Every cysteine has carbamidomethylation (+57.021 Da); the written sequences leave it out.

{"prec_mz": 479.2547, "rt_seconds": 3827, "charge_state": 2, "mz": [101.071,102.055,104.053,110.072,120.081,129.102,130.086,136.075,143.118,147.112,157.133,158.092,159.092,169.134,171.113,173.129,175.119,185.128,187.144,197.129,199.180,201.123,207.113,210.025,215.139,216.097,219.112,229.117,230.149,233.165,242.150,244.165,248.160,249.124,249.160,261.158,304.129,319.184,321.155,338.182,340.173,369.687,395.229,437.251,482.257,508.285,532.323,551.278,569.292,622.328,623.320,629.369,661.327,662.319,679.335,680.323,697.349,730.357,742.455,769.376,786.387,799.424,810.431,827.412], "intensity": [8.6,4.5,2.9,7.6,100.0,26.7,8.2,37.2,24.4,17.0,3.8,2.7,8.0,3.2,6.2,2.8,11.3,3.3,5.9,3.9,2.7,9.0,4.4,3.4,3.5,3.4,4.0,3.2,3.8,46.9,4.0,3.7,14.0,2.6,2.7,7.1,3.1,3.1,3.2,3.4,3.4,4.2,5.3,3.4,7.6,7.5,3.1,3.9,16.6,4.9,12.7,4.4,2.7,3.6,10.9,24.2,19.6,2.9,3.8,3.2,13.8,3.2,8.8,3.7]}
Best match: FLQSSFTK
ID confidence: 0.99
Modified residues: none
Formula: C45H68N10O13
Mass error: -2.0 ppm
Share of listed intensity explained: 57%
Cleavages seen: 7 of 7
Observed mass: 956.495 Da
Fragment annotation:
ion	m/z
y1	147.11
y2	248.16
y3	395.23
y4	482.26
y5	569.29
y6	697.35
y7	810.43
b2	261.16
y1-H2O	129.10
y1-NH3	130.09
y2-H2O	230.15
y5-H2O	551.28
y6-H2O	679.34
y6-NH3	680.32
y6-H2O(2+)	340.17
a2	233.17
int QS	216.10
int LQ	242.15
int FT	249.12
immonium Q	101.07
immonium F	120.08

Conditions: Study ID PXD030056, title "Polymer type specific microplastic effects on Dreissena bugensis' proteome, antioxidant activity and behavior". Organism: Dreissena rostriformis bugensis. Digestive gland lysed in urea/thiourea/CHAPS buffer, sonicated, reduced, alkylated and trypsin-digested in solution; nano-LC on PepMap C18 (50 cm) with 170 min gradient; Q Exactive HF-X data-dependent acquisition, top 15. Experimental condition: material: digestive gland. The protease used was trypsin. Instrument for these spectra: Q Exactive HF-X.